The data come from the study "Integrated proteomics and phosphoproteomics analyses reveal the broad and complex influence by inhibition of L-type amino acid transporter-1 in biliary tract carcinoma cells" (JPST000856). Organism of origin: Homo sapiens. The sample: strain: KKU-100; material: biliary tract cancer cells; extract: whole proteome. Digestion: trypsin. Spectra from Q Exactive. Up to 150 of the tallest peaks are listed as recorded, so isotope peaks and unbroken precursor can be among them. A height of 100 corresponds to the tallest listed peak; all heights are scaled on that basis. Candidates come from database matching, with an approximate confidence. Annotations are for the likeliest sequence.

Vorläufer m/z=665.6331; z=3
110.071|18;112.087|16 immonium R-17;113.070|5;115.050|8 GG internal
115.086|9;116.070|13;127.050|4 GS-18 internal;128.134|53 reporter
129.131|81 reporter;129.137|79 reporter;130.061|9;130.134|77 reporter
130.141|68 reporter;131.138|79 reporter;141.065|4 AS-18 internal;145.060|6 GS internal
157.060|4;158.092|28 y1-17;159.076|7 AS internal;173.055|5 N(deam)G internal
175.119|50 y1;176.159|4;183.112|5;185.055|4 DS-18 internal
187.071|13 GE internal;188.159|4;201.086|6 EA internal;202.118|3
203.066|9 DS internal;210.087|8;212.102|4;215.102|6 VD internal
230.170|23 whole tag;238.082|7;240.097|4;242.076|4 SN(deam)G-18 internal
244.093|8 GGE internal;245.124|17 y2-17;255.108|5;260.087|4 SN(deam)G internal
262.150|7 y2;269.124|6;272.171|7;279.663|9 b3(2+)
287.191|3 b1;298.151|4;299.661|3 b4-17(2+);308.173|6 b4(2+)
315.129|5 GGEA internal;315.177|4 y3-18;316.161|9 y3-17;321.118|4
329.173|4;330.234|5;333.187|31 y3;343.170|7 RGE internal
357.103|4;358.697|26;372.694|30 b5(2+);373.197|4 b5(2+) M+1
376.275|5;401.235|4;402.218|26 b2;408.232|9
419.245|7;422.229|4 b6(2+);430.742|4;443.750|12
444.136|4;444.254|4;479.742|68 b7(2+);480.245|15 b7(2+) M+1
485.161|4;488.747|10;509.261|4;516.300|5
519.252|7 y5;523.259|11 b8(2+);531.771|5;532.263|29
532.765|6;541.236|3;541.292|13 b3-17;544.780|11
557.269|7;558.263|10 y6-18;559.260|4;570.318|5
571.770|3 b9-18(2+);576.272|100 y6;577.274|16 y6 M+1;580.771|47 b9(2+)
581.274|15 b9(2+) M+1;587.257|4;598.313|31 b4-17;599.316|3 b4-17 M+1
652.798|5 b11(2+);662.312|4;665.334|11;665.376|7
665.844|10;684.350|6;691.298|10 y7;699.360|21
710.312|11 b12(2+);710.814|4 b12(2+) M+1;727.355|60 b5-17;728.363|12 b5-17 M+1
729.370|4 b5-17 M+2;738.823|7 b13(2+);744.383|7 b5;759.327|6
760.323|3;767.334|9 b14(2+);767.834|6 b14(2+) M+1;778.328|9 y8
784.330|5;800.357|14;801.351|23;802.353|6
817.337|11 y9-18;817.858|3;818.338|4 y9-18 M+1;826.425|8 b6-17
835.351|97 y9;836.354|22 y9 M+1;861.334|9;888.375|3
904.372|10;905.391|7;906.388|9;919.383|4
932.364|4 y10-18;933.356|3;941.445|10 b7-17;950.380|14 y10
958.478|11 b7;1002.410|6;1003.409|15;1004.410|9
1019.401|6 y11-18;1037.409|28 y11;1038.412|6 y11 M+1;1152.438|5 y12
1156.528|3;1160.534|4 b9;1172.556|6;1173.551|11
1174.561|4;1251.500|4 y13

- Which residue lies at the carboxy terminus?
  Arginine, symbol R.

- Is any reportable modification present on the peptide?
  Yes, the peptide is modified: a TMT 6/10/11-plex tag on the N-terminus and deamidation on N9.

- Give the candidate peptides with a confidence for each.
  (tmt)-GDRGEVDSN(deam)GSDGGEASR
Est. probability: 99%
Other possibilities: none